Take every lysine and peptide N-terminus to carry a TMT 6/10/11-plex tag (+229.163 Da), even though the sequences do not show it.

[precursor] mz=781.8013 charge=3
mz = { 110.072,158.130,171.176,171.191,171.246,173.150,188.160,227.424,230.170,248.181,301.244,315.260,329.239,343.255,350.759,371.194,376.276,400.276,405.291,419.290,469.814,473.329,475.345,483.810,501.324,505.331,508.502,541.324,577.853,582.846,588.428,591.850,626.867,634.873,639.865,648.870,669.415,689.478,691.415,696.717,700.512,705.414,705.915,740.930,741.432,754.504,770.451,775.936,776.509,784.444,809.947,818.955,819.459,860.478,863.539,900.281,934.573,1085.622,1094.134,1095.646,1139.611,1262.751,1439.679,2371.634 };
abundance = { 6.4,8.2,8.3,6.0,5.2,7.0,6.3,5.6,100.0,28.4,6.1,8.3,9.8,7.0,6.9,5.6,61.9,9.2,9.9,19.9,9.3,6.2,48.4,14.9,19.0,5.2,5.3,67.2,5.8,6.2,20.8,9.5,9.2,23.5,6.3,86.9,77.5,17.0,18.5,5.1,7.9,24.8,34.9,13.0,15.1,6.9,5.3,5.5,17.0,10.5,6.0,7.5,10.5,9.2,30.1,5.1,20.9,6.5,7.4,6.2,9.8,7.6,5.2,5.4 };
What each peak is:
y1 +K 376.276
y2 +V 475.345
y3 +I 588.428
y4 +T 689.478
y5 +S 776.509
y6 +S 863.539
y7 +A 934.573
y10 +TNL 1262.751
b1 +L 343.255
b2 +K 700.512
b2²⁺ 350.759
b3²⁺ +H 419.290
b4²⁺ +E 483.810
b5²⁺ +D 541.324
b6²⁺ +T 591.850
b7²⁺ +N 648.870
b8²⁺ +L 705.414
b9²⁺ +A 740.930
b10²⁺ +S 784.444
b6-H2O²⁺ 582.846
b7-H2O²⁺ 639.865
b10-NH3²⁺ 775.936
b11-H2O²⁺ 818.955
a1 315.260
immonium H 110.072
cleaved tag 230.170
b8²⁺ M+1 705.915
b9²⁺ M+1 741.432
b11-H2O²⁺ M+1 819.459
Suggested sequence: LKHEDTNLASSTIVK
Assignment confidence: secure, 99%
Mods: only the fixed ones
Formula: C95[13C]12H182N23[15N]3O31
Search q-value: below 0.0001
Source protein: Beta-arrestin-2 (ARRB2, P32121)
Residues: 294-308
Species: Homo sapiens
Measured neutral mass: 2342.382 Da

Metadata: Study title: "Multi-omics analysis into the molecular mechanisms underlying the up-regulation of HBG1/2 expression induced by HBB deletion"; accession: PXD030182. The analysed material came from Homo sapiens. Proteolytic enzyme: trypsin. Mass spectrometer LTQ Orbitrap, fragmentation HCD.